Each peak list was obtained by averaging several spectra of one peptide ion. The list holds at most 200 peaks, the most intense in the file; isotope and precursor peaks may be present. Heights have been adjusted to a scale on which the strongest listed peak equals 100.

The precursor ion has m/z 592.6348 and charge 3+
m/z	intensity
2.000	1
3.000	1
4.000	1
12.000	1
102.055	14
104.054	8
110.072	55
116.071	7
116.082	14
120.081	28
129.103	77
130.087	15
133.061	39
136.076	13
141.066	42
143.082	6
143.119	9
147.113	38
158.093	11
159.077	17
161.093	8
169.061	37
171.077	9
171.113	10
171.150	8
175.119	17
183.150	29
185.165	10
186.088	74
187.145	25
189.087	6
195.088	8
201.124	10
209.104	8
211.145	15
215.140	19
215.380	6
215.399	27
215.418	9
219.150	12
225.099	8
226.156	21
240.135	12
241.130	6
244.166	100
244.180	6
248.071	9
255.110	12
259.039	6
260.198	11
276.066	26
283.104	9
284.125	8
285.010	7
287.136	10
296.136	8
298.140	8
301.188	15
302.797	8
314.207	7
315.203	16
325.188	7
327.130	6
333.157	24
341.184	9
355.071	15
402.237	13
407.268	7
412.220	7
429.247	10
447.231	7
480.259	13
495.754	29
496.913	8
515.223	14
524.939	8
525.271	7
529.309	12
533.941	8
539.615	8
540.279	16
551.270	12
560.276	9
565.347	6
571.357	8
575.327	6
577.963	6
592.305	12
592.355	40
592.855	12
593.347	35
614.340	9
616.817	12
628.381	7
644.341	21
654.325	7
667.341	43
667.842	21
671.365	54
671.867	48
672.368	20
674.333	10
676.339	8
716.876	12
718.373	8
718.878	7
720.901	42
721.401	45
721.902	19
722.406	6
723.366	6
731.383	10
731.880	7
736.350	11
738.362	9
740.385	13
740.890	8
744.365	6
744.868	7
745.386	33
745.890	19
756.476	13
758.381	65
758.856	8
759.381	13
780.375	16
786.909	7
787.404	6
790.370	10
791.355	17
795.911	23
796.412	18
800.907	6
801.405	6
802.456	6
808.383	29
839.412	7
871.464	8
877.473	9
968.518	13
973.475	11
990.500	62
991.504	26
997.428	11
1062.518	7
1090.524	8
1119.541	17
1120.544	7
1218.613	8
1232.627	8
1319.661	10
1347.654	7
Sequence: ANTGVTLEPINSQNAPK plus a sodium ion in place of a proton (+21.982 Da), site not determined - 99%
Protein match: Glutamate/gamma-aminobutyrate antiporter (gadC, P63235)
What each peak is: 244.17 is y2; 129.10 is y1-H2O; 186.09 is b2; 758.38 is y7; 667.34 is y12++; 147.11 is y1; 169.06 is b2-NH3; 745.39 is y14++; 808.38 is b8; 795.91 is y15++; 644.34 is y6; 226.16 is y2-H2O; 667.84 is y12++ iso1; 745.89 is y14++ iso1; 796.41 is y15++ iso1; 1119.54 is y10; 791.36 is b8-NH3; 540.28 is y5-NH3; 315.20 is y3; 130.09 is y1-NH3; 968.52 is y9; 759.38 is y7 iso1; 616.82 is y11++; 551.27 is y10-H2O++; 716.88 is y13++; 158.09 is a2; 287.14 is b3; 790.37 is b8-H2O; 429.25 is y4; 1319.66 is a13; 560.28 is y10++; 1232.63 is y11; 871.46 is y8; 786.91 is y15-H2O++; 1347.65 is b13; 314.21 is int(VTL); 1120.54 is y10 iso1; 325.19 is int(PIN); 412.22 is y4-NH3; 654.33 is int(PINSQN); 327.13 is b4-NH3; 787.40 is y15-H2O++ iso1

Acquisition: In terms of species, the sample is from Escherichia coli. Which fragmentation method? HCD.